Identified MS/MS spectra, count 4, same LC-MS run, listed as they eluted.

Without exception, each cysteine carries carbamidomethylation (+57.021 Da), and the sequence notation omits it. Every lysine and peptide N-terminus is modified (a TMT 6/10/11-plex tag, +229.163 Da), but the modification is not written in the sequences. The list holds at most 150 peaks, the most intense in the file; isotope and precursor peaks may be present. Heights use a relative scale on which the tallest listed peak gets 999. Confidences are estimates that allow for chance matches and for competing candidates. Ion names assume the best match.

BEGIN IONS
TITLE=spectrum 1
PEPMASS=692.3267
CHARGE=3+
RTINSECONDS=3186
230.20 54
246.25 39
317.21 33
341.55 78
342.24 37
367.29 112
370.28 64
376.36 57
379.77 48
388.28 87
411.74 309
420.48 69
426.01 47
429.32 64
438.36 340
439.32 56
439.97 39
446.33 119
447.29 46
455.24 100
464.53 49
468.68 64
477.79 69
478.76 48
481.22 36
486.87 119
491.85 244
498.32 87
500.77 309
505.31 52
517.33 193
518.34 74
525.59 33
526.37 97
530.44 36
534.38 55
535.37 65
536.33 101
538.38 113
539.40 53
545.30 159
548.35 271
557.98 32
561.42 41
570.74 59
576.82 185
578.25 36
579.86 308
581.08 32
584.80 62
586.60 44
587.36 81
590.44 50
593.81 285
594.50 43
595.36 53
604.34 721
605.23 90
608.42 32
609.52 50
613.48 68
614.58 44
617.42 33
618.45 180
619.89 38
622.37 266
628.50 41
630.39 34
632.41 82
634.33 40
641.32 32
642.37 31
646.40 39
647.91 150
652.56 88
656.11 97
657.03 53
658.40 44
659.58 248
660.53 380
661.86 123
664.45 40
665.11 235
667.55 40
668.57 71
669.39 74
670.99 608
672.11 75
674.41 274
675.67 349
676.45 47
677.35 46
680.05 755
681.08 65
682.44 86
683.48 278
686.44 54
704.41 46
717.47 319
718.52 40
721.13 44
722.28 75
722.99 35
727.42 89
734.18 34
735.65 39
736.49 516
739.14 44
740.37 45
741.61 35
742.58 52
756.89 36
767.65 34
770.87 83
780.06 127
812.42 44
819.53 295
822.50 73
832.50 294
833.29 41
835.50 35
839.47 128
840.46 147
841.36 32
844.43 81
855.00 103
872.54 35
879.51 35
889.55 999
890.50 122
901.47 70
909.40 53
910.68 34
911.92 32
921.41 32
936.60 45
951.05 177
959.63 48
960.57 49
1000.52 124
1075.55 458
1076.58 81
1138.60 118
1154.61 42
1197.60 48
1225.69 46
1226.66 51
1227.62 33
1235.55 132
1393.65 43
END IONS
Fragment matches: 388.28 y3 +NVR, 517.33 y4 +E, 604.34 y5 +S, 717.47 y6 +I, 832.50 y7 +D, 889.55 y8 +G, 1075.55 y9 +W, 538.38 y9++, 1235.55 y10 +C, 618.45 y10++, 1393.65 y12 +GT, 770.87 y13++ +M(+15.99), 819.53 y14++ +P, 855.00 y15++ +A, 367.29 b1 +H, 438.36 b2 +A, 535.37 b3 +P, 682.44 b4 +M(+15.99), 840.46 b6 +GT, 1000.52 b7 +C, 500.77 b7++, 593.81 b8++ +W, 622.37 b9++ +G, 680.05 b10++ +D, 736.49 b11++ +I, 780.06 b12++ +S, 844.43 b13++ +E, 901.47 b14++ +N, 951.05 b15++ +V, 587.36 y5-NH3, 664.45 b4-H2O, 822.50 b6-H2O, 670.99 b10-H2O++, 727.42 b11-H2O++, 439.32 b2 M+1, 518.34 y4 M+1, 605.23 y5 M+1, 718.52 y6 M+1, 841.36 b6 M+1, 890.50 y8 M+1, 1076.58 y9 M+1
ID: HAPM(+15.99)GTCWGDISENVR
Assignment confidence: near certain, 99%
Calculated mass: 2073.9563 Da; Error: +0.9 ppm; Explained intensity: 51%; Protein: MBT domain-containing protein 1 (MBTD1, Q05BQ5); Position in protein: 162-177; Species: Homo sapiens

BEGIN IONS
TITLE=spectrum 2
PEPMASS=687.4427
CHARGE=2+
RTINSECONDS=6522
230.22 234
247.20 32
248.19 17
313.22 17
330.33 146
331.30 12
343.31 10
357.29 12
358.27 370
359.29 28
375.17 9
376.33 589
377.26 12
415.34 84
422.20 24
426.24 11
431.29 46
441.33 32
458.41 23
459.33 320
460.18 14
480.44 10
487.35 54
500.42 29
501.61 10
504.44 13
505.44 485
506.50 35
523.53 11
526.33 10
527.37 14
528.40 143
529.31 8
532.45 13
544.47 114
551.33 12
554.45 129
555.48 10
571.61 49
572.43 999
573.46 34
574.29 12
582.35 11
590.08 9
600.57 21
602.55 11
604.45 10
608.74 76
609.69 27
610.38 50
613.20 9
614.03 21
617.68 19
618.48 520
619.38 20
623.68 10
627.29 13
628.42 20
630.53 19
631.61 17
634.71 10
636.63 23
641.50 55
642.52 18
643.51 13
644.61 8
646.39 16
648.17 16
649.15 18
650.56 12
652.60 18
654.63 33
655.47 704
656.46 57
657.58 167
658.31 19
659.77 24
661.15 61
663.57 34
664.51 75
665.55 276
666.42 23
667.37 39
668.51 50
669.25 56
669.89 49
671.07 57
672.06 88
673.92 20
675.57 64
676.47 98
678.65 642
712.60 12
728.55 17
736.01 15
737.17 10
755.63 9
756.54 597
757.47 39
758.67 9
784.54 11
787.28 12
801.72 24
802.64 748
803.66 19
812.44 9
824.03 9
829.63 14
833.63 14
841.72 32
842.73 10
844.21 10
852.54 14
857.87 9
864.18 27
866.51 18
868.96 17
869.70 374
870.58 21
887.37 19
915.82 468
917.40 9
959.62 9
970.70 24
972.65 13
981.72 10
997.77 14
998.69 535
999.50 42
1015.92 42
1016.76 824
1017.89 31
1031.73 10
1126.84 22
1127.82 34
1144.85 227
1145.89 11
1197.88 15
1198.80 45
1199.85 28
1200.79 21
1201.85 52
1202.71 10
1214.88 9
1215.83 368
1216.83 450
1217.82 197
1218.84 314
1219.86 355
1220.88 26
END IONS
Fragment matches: 376.33 y1 +K, 505.44 y2 +E, 618.48 y3 +L, 802.64 y5 +LA, 915.82 y6 +L, 458.41 y6++, 1016.76 y7 +T, 358.27 b1 +Q, 459.33 b2 +T, 572.43 b3 +L, 756.54 b5 +LA, 869.70 b6 +L, 998.69 b7 +E, 487.35 y2-H2O, 441.33 b2-H2O, 554.45 b3-H2O, 668.51 b4-NH3, 330.33 a1, 431.29 a2, 544.47 a3, 657.58 a4, 970.70 a7, 678.65 prec-H2O++, 377.26 y1 M+1, 460.18 b2 M+1, 506.50 y2 M+1, 573.46 b3 M+1, 619.38 y3 M+1, 757.47 b5 M+1, 803.66 y5 M+1, 870.58 b6 M+1, 999.50 b7 M+1, 1017.89 y7 M+1
ID: QTLLALEK
Assignment confidence: near certain, 98%
Calculated mass: 1372.8695 Da; Error: +0.9 ppm; Explained intensity: 60%; Protein: Mitotic checkpoint serine/threonine-protein kinase BUB1 beta (BUB1B, O60566); Position in protein: 203-210; Species: Homo sapiens

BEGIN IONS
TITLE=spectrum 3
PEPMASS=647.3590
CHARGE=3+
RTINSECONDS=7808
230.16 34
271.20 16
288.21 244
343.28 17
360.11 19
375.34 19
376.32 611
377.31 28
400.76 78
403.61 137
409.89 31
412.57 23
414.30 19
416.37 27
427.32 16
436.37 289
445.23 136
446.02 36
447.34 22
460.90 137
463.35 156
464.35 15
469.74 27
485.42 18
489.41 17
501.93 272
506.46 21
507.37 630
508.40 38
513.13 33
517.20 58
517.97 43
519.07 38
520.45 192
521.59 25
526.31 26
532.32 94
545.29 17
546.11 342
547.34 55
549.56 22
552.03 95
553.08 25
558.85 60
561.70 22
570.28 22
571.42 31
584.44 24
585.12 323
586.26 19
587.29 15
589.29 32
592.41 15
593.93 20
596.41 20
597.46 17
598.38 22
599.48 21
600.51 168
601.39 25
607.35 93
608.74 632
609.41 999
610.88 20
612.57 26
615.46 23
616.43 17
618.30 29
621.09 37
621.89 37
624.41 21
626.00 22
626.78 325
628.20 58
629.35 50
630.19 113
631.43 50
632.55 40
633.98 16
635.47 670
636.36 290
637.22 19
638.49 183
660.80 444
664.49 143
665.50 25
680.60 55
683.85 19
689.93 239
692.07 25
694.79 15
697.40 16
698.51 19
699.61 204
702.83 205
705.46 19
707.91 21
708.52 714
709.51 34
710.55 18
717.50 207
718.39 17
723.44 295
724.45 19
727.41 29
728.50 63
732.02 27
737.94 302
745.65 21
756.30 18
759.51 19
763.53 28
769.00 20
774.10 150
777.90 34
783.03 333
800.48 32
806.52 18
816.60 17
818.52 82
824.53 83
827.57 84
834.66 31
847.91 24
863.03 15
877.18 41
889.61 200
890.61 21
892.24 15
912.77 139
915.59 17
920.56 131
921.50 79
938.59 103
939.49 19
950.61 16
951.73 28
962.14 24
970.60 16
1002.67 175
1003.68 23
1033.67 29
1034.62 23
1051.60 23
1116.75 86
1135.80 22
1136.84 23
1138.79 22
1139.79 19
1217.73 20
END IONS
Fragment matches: 376.32 y1 +K, 507.37 y2 +M, 723.44 y4 +SE, 824.53 y5 +T, 938.59 y6 +N, 1051.60 y7 +L, 526.31 y7++, 416.37 b2 +SV, 717.50 b5 +MIG, 818.52 b6 +T, 889.61 b7 +A, 445.23 b7++, 1002.67 b8 +L, 501.93 b8++, 1116.75 b9 +N, 1217.73 b10 +T, 609.41 b10++, 783.03 b13++ +SEM, 920.56 y6-H2O, 800.48 b6-H2O, 436.37 b7-H2O++, 600.51 b10-H2O++, 708.52 b12-H2O++, 774.10 b13-H2O++, 377.31 y1 M+1, 508.40 y2 M+1, 718.39 b5 M+1, 724.45 y4 M+1, 890.61 b7 M+1, 939.49 y6 M+1, 1003.68 b8 M+1
ID: SVMIGTALNTSEMK
Assignment confidence: near certain, 99%
Calculated mass: 1939.0524 Da; Error: +1.4 ppm; Explained intensity: 42%; Protein: Mismatch repair endonuclease PMS2 (PMS2, P54278); Position in protein: 815-828; Species: Homo sapiens

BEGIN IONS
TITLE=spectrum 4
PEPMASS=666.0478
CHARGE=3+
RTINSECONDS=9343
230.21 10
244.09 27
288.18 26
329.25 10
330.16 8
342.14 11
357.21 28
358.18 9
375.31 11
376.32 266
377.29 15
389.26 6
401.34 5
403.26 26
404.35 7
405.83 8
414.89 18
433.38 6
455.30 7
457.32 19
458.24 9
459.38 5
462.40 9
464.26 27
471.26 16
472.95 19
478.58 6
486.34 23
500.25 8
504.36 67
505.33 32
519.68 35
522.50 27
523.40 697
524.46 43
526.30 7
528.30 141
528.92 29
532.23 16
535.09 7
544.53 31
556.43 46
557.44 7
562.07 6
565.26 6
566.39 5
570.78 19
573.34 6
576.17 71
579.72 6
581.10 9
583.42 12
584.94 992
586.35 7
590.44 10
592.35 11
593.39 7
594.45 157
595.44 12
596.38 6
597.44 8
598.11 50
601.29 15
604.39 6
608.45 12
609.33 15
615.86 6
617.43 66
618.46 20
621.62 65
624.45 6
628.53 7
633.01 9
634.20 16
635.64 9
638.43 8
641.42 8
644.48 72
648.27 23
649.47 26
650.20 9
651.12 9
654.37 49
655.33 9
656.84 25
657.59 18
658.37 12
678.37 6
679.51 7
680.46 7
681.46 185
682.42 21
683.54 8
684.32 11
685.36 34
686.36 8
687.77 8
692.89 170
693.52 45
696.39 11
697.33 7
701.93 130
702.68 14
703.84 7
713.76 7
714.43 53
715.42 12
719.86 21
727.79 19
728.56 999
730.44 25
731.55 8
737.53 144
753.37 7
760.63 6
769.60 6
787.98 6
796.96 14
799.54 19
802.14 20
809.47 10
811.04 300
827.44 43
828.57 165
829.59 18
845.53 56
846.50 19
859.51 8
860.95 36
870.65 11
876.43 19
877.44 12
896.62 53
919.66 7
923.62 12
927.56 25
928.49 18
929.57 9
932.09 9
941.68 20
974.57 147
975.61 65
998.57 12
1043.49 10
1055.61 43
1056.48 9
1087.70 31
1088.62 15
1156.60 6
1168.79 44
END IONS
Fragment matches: 376.32 y1 +K, 523.40 y2 +F, 594.45 y3 +A, 681.46 y4 +S, 828.57 y5 +F, 941.68 y6 +L, 556.43 b3 +QVV, 685.36 b4 +E, 927.56 b6 +NQ, 1055.61 b7 +Q, 528.30 b7++, 1168.79 b8 +L, 584.94 b8++, 701.93 b10++ +FS, 737.53 b11++ +A, 811.04 b12++ +F, 649.47 b9-H2O++, 692.89 b10-H2O++, 728.56 b11-H2O++, 377.29 y1 M+1, 524.46 y2 M+1, 557.44 b3 M+1, 595.44 y3 M+1, 682.42 y4 M+1, 686.36 b4 M+1, 829.59 y5 M+1, 928.49 b6 M+1, 1056.48 b7 M+1
ID: QVVENQQLFSAFK
Assignment confidence: near certain, 99%
Calculated mass: 1995.1195 Da; Error: +1.0 ppm; Explained intensity: 67%; Protein: Microtubule cross-linking factor 1 (MTCL1, Q9Y4B5); Position in protein: 1131-1143; Species: Homo sapiens

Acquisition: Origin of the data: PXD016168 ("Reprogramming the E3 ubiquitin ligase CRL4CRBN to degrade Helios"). Biological source: Homo sapiens. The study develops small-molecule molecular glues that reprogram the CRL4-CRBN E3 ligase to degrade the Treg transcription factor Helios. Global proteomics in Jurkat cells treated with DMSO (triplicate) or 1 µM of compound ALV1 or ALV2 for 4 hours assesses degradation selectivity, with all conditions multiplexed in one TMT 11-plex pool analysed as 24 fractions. Sample conditions: run type: fraction series; strain: Jurkat; material: cells; health: T-cell acute lymphoblastic leukemia cell line; time: 4 hours; tmt channels: vehicle (DMSO) x3, ALV1 1 µM, ALV2 1 µM; fraction: 16. Cleavage enzyme: trypsin. The instrument in this experiment was Orbitrap Fusion Lumos; ions were fragmented by CID. Fragment masses are of low resolution, good to about 0.5 m/z.